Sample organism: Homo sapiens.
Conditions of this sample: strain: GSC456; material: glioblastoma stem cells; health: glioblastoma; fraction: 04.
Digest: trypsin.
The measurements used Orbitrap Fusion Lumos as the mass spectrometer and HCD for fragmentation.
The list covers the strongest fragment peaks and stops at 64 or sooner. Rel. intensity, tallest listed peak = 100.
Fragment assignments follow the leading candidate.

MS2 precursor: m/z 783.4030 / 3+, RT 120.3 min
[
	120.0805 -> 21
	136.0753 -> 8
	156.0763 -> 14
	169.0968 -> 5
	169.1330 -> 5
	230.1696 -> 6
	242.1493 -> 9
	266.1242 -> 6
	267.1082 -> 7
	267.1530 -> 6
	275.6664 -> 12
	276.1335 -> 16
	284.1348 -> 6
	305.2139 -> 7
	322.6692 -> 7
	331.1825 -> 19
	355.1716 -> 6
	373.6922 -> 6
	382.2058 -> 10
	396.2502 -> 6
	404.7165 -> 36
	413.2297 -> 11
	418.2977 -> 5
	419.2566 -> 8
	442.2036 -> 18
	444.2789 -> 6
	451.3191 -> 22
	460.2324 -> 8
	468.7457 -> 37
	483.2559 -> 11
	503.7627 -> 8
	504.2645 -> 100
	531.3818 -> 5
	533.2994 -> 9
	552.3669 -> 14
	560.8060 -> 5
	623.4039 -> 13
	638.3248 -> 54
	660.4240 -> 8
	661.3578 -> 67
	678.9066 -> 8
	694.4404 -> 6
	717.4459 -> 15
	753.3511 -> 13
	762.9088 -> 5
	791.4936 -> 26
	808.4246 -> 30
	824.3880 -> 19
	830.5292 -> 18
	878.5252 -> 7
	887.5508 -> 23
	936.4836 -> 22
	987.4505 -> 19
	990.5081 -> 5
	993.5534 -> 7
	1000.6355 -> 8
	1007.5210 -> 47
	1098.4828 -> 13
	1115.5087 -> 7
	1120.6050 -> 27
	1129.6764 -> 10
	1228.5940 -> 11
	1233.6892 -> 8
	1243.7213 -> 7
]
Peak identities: y1 156.08, y2 284.13, y3 355.17, y4 442.20, y6 638.32, y7 753.35, y8 824.39, y9 987.45, y10 1115.51, y11 1228.59, b1 419.26, b2 533.30, b3 661.36, b4 808.42, b5 936.48, b6 1007.52, b7 1120.61, b8 1233.69, y2-H2O 266.12, y2-NH3 267.11, y10-NH3 1098.48, int. LQ 242.15, int. QF 276.13, int. PVSAQ 483.26, F immonium 120.08, Y immonium 136.08, tag ion 305.21
Shortlist:
1. [+304.2071]-NNQFQALLQYADPVSAQH, 99%
Mods: a TMTpro tag on the N-terminus
Calculated monoisotopic mass: 2347.1881 Da
Precursor error: -0.4 ppm
Cleavages seen: 16 of 17
Protein match: Polypyrimidine tract-binding protein 1 (PTBP1, P26599)
Species: Homo sapiens
Specificity: one end was not made by the enzyme